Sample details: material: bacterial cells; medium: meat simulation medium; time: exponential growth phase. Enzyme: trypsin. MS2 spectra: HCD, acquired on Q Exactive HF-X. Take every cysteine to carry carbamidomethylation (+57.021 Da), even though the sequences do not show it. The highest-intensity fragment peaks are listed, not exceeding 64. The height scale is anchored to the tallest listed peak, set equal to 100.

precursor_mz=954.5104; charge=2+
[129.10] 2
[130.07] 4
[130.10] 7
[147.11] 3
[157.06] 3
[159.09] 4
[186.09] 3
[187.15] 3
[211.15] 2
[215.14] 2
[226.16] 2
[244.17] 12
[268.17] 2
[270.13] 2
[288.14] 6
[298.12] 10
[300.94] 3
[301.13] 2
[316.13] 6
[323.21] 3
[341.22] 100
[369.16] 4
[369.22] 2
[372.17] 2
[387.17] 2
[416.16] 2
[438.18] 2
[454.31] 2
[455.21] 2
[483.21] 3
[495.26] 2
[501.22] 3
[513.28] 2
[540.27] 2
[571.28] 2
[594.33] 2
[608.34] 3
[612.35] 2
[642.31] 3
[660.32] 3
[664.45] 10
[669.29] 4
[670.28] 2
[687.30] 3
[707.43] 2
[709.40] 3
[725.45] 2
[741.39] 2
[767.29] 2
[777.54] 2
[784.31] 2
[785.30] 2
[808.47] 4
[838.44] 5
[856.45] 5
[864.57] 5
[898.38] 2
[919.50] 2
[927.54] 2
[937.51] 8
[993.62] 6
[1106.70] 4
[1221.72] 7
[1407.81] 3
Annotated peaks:
147.11  y1
244.17  y2
341.22  y3
454.31  y4
664.45  y6
777.54  y7
864.57  y8
993.62  y9
1106.70  y10
1221.72  y11
1407.81  y12
316.13  b2
387.17  b3
501.22  b4
687.30  b5
129.10  y1-H2O
226.16  y2-H2O
323.21  y3-H2O
298.12  b2-H2O
369.16  b3-H2O
483.21  b4-H2O
669.29  b5-H2O
785.30  b6-NH3
898.38  b7-NH3
288.14  a2
186.09  int. AN
211.15  int. LP
301.13  int. NW
372.17  int. WAN
416.16  int. NWD
159.09  immonium W
Candidate sequences: {"EWANWDLESLPLIPPK": 0.99}
Calculated monoisotopic mass: 1906.9829 Da
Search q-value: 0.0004
Neutral mass: 1907.006 Da
Order not fixed by the main ion series: E1-W2, P11-L12